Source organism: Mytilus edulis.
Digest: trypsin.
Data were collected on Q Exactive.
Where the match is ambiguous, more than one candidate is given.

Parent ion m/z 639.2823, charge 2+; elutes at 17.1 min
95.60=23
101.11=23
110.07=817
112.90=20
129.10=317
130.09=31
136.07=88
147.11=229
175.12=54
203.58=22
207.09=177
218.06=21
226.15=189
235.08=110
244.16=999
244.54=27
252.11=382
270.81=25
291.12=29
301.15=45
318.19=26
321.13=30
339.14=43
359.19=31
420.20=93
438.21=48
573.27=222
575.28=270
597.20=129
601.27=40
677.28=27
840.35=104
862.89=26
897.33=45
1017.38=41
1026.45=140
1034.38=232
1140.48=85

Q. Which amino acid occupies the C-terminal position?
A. It is lysine (K).

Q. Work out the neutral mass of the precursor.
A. The expression (m/z − 1.00728) × 2 evaluates to 1276.550 Da.

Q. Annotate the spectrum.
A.
147.11: y1+
244.16: y2+
359.19: y3+
677.28: y6+
840.35: y7+
1026.45: y9+
1140.48: y10+
252.11: b2+
339.14: b3+
438.21: b4+
601.27: b5+
1034.38: b9+
129.10: y1-H2O+
130.09: y1-NH3+
226.15: y2-H2O+
235.08: b2-NH3+
321.13: b3-H2O+
420.20: b4-H2O+
1017.38: b9-NH3+
573.27: a5+
218.06: internal GC[Carbamidomethyl]
301.15: internal NSV
101.11: K immonium
110.07: H immonium
136.07: Y immonium

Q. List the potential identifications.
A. HNSVYGC[Carbamidomethyl]TDPK
How sure: 0.99

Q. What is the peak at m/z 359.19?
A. m/z 359.19 is identified as y3+, representing the last 3 residues (DPK), charge 1+.

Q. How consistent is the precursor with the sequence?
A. The error is -0.5 ppm, given a calculated m/z of 639.2826.

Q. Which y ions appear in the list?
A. y1, y2, y3, y6, y7, y9 and y10.

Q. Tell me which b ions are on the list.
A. b2, b3, b4, b5 and b9.